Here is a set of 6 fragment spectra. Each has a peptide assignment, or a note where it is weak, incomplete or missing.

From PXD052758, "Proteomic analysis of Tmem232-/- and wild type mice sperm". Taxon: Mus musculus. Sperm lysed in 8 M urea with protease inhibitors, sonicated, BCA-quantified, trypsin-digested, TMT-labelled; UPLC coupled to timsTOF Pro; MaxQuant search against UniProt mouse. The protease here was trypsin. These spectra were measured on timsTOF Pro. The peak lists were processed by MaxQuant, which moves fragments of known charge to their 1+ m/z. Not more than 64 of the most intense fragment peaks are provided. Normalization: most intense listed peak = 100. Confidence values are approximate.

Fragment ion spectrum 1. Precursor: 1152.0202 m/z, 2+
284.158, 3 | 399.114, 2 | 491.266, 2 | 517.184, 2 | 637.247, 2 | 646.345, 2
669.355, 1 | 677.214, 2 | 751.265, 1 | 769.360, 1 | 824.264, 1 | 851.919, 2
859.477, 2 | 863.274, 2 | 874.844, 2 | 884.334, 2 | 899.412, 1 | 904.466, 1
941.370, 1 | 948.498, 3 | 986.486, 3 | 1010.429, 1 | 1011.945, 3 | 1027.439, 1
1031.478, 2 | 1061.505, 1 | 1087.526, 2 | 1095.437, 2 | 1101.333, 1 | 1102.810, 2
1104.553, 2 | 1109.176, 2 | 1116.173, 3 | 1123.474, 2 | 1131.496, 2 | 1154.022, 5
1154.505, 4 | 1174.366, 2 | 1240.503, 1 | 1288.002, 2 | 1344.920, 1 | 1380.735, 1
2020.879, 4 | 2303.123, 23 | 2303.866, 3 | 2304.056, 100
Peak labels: y6 (646.345), y10 (1104.553), y18(2+) (1010.429), b3 +VPS (284.158), b7 (769.360), b9 +EE (1027.439), y10-NH3 (1087.526)
Best match: VPSPSDWEEDGSLEEGVVDTR - 65%
Precursor neutral mass: 2302.026 Da

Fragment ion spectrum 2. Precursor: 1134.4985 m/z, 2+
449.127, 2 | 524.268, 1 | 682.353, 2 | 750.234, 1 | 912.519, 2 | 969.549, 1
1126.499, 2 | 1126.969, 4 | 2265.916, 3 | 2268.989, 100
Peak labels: y6 (682.353)
Best match: RPEEQC(+57.02)QDN(+0.98)AELDFISGMK - 20%; or R(+0.98)PEEQC(+57.02)QDNAELDFISGMK - 15%; or RPEEQ(+0.98)C(+57.02)QDNAELDFISGMK - 10%; or RPEEQC(+57.02)Q(+0.98)DNAELDFISGMK - 10%
Same sequence; the site is what is uncertain.
Precursor neutral mass: 2266.982 Da

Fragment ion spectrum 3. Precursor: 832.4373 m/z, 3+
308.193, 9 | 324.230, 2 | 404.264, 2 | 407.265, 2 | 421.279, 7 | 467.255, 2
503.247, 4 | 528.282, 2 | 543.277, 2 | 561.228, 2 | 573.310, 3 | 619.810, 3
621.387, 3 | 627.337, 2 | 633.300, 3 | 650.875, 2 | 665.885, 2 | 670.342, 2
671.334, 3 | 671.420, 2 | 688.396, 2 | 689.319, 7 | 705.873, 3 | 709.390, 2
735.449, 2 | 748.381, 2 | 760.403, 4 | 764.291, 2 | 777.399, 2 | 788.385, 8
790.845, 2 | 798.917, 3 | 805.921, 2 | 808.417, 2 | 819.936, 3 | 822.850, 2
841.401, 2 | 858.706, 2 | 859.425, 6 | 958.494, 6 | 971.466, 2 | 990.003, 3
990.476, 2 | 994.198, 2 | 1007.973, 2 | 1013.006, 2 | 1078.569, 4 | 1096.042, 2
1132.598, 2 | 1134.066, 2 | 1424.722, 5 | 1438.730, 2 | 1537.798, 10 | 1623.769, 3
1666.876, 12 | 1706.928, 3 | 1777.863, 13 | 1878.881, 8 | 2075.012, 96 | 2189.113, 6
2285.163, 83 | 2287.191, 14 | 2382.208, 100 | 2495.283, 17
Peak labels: y7 (689.319), y8 +V (788.385), y9 +A (859.425), y10 +V (958.494), y17 (1623.769), y19 +PG (1777.863), y20 +T (1878.881), y22 +PV (2075.012), y24 +PL (2285.163), y25 +P (2382.208), b3 +LPP (308.193), b4 +L (421.279), b15 (1438.730), b16 +V (1537.798), y9-H2O (841.401), y24-H2O(2+) (1134.066), prec (2495.283), int PLPV (407.265)
Best match: LPPLPVTPGMEGAGVVVAVGEGVGDR plus a sodium ion in place of a proton (+21.982 Da), site not determined - 90%
Protein's organism: Mus musculus; Precursor neutral mass: 2494.290 Da

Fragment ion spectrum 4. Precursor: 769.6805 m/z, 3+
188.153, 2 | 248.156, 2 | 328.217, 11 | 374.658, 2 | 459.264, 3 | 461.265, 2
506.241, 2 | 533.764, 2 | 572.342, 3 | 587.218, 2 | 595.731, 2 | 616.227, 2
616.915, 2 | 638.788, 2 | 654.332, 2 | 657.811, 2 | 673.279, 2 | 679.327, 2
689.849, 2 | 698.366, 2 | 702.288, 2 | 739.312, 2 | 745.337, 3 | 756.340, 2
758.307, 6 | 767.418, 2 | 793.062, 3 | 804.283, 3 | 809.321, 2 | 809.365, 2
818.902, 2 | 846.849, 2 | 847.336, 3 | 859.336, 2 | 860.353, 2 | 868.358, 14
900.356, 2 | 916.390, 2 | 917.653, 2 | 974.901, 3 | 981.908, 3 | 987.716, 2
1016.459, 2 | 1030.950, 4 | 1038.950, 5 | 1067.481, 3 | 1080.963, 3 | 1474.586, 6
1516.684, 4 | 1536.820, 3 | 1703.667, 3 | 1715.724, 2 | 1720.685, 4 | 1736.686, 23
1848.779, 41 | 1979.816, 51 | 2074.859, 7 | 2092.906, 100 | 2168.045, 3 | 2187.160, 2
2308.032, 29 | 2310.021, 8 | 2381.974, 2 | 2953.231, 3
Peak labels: y2 +TK (248.156), y4 +EE (506.241), y12(2+) (758.307), y14(2+) +GY (868.358), y15 +I (1848.779), y16 +M (1979.816), y17 +L (2092.906), b3 +TIL (328.217), b4 +M (459.264), b5 +I (572.342), y14-H2O(2+) (859.336), y15-NH3(2+) (916.390), y16-NH3(2+) (981.908), y17-H2O (2074.859)
Best match: TILMIGYPVVSC(+57.02)QWDEETK plus a calcium ion in place of two protons (+37.947 Da), site not determined - 40%
Precursor neutral mass: 2306.020 Da

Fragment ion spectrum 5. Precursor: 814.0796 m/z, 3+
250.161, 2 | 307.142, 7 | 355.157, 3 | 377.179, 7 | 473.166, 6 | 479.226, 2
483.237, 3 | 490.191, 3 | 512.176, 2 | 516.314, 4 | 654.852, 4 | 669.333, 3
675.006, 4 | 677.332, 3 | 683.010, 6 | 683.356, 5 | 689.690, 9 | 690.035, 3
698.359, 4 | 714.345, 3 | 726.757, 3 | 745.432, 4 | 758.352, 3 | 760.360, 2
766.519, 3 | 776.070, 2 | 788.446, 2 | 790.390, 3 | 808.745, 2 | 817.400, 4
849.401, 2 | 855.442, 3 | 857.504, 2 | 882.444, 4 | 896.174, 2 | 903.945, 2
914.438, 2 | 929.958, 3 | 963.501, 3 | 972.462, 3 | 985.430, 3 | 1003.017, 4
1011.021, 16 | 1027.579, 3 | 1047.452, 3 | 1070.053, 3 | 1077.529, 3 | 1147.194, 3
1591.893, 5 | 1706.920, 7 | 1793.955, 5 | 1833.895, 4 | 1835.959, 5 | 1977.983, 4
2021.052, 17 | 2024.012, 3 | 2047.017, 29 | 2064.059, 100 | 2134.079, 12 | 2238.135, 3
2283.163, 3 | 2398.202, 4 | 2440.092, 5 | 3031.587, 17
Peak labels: y4 (516.314), y7 +LEV (857.504), y13 (1591.893), y14 +D (1706.920), y15 +E (1835.959), y17 +PM (2064.059), b4 (377.179), y17-NH3 (2047.017)
Best match: ASFAPMEDK(+43.01)LNQAHLEVQQLK - 40%
Precursor neutral mass: 2439.217 Da

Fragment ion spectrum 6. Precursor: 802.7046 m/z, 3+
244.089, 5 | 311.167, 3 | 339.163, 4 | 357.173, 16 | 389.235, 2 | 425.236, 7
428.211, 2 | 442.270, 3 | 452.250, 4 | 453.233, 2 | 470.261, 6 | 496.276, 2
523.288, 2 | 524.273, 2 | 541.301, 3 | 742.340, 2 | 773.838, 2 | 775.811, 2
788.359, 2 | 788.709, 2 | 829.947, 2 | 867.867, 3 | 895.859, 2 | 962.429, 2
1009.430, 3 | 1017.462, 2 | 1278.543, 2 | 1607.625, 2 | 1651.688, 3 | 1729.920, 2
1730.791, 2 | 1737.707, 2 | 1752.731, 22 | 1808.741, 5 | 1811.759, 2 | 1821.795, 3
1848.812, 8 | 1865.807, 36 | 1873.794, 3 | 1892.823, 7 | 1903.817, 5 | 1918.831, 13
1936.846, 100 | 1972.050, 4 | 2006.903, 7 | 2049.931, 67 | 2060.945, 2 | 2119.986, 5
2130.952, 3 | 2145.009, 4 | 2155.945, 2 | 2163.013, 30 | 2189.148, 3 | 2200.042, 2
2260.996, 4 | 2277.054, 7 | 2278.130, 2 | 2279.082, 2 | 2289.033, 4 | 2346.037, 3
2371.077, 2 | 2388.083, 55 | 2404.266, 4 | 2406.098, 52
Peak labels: y3 +LEK (389.235), y8 (1009.430), y12(2+) (775.811), y13 +T (1651.688), y14 +T (1752.731), y15 +L (1865.807), y16 +A (1936.846), y17 +L (2049.931), y18 +L (2163.013), y19 +N (2277.054), b2 +EN (244.089), b3 +L (357.173), b4 +L (470.261), b5 +A (541.301), b16 (1918.831), b18 +VL (2130.952), y14-H2O(2+) (867.867), y15-NH3 (1848.812), y18-H2O (2145.009), b3-H2O (339.163), b4-H2O (452.250), b4-NH3 (453.233), b5-H2O (523.288), b5-NH3 (524.273), prec (2406.098)
Best match: ENLLALTTTYYNEGHC(+57.02)VLEK with a potassium ion in place of a proton (+37.956 Da); the site is not settled - 90%
Protein's organism: Mus musculus; Precursor neutral mass: 2405.092 Da